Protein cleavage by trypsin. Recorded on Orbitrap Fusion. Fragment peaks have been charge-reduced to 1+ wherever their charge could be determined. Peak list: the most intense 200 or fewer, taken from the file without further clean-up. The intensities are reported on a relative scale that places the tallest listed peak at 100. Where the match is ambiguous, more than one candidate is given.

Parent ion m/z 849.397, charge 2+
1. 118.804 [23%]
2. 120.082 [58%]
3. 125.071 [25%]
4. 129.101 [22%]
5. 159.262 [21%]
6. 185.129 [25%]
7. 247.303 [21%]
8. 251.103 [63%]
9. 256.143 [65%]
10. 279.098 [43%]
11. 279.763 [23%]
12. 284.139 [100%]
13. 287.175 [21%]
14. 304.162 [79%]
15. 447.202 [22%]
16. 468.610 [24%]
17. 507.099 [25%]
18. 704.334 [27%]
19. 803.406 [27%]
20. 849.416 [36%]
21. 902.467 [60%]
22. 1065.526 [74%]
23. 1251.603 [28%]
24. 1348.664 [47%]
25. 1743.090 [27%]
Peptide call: DYAPWYVVEGVDER
Confidence: near certain
Share of listed intensity explained: 64%
Stretches of unproven order: D1-Y2, E9-D12, E13-R14
Matched peaks: 284.139 -> int(PW) | 304.162 -> y2 | 1065.526 -> y9 | 256.143 -> int(PW-CO) | 251.103 -> a2 | 902.467 -> y8 | 1348.664 -> y11 | 279.098 -> b2 | 1251.603 -> y10 | 704.334 -> y6 | 803.406 -> y7 | 447.202 -> int(PWY)